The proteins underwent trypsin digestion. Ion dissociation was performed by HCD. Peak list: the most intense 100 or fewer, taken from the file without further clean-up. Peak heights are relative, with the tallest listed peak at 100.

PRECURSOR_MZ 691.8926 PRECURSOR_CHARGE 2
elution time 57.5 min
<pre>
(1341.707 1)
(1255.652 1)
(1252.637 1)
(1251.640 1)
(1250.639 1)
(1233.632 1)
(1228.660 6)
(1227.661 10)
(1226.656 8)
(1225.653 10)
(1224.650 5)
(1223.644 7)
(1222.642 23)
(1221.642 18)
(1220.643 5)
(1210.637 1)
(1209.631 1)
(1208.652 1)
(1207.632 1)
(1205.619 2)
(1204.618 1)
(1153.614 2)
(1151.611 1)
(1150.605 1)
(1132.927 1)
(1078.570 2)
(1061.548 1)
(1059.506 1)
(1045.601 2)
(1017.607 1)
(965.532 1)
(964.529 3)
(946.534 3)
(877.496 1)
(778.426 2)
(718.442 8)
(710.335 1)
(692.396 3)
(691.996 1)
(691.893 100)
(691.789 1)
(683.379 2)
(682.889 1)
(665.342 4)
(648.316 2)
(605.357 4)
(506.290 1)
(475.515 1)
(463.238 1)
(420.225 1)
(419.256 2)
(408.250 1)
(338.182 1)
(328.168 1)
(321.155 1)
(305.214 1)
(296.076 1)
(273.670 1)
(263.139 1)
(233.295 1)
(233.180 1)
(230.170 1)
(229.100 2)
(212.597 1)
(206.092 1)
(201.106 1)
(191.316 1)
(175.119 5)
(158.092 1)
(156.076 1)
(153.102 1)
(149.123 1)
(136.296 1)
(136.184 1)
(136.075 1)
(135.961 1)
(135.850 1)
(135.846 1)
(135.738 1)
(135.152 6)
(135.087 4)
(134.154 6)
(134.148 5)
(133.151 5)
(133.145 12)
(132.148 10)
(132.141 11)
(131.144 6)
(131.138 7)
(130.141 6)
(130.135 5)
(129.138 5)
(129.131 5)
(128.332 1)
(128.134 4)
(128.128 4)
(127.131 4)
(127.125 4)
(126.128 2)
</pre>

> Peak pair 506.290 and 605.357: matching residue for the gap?
Taking the difference yields 99.067, in agreement with valine (V), residue mass 99.068.

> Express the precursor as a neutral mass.
The calculation (m/z − 1.00728) × 2 returns 1381.771 Da.

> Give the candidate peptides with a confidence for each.
[+304.2071]-NSVLPMVYR [very strong]

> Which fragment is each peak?
y1+	175.119
y2+	338.182
y5+	665.342
y6+	778.426
y7+	877.496
y8+	964.529
b1+	419.256
b2+	506.290
b3+	605.357
b4+	718.442
b6+	946.534
b7+	1045.601
y1-NH3+	158.092
y2-NH3+	321.155
y3-NH3+	420.225
y5-NH3+	648.316
a7+	1017.607
prec-H2O++	682.889
prec-NH3++	683.379
prec++	691.893
int. PMV	328.168
imm Y	136.075
intact tag	305.214
reporter	126.128
reporter	127.125
reporter	127.131
reporter	128.128
reporter	128.134
reporter	129.131
reporter	129.138
reporter	130.135
reporter	130.141
reporter	131.138
reporter	131.144
reporter	132.141
reporter	132.148
reporter	133.145
reporter	133.151
reporter	134.148
reporter	134.154
reporter	135.152
prec++ isotope	692.396
y8+ isotope	965.532

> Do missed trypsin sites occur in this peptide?
Missed sites: 0.

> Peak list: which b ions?
b1, b2, b3, b4, b6 and b7.

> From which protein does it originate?
SCY1-like protein 2 (Scyl2, Q8CFE4), residues 447 to 455.

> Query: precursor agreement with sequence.
The calculated m/z equals 691.8929; accordingly, the error equals -0.4 ppm.